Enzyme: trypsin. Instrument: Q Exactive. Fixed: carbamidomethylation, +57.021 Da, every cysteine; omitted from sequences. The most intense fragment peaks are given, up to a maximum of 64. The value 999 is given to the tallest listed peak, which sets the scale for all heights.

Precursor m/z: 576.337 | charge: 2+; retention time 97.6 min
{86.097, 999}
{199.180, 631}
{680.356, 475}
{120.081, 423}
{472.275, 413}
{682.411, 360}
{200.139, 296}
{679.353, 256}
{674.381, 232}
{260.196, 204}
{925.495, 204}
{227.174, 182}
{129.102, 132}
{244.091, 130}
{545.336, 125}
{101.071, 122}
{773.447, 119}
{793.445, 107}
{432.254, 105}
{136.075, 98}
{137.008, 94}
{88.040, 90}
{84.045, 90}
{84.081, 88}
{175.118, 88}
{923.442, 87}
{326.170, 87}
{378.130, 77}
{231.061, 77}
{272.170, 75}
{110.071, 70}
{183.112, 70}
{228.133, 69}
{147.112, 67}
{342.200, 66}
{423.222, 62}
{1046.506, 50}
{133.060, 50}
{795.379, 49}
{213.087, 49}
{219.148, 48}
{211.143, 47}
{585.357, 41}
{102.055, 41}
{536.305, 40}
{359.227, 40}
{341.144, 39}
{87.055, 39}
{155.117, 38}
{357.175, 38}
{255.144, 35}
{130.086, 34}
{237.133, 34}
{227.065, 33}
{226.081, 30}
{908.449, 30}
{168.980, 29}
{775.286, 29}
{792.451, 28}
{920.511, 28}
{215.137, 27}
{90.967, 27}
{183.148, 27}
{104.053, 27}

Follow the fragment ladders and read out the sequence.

Neutral precursor mass: 1150.659 Da, from m/z 576.337 at charge 2+.

y series, C-terminal end first, starting from the mass of water plus a proton (19.018):
y1 147.112: +128.094 = K
y2 260.196: +113.084 = L/I
y4 472.275: +212.079 = a gap that fits D + P (order open)
y5 585.357: +113.082 = L/I
y6 682.411: +97.054 = P
y8 925.495: +243.084 = a gap that fits D + Q, or E + N, or G + W (order open)
The whole peptide (MH+) lies 226.17 above the last y ion, matching perhaps L/I + L/I

b ions in order from the N-terminus, measured from a proton (1.007):
b2 227.174: +226.167 = perhaps L/I + L/I
b3 342.200: +115.026 = perhaps D

Across the two ladders, b 342.200 to the complement of y 682.411: 128.06 = Q

Partial sequence: [226.167 Da][115.026 Da]QPL[212.079 Da]LK. L is written for L/I.

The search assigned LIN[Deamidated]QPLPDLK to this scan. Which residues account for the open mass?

The gap of 226.167 is LI, calculated 226.168.
The gap of 115.026 is N[Deamidated], calculated 115.027.
The gap of 212.079 is PD, calculated 212.080.
Calculated mass 1150.660 Da; observed 1150.659 Da.

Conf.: 99%
Labelled peaks: {"86.097": "L/I immonium", "199.180": "a2", "472.275": "y4", "682.411": "y6", "260.196": "y2", "925.495": "y8", "227.174": "b2", "129.102": "y1-H2O", "244.091": "internal N[Deamidated]Q", "101.071": "Q immonium", "793.445": "y7-NH3", "88.040": "D immonium", "84.045": "Q-NH3 immonium", "84.081": "K-NH3 immonium", "326.170": "internal LPD", "147.112": "y1", "342.200": "b3", "423.222": "internal PLPD", "213.087": "internal PD", "211.143": "internal PL", "585.357": "y5", "536.305": "internal PLPDL", "341.144": "internal N[Deamidated]QP", "357.175": "internal IN[Deamidated]Q", "130.086": "y1-NH3", "792.451": "y7-H2O", "183.148": "internal PL-CO"}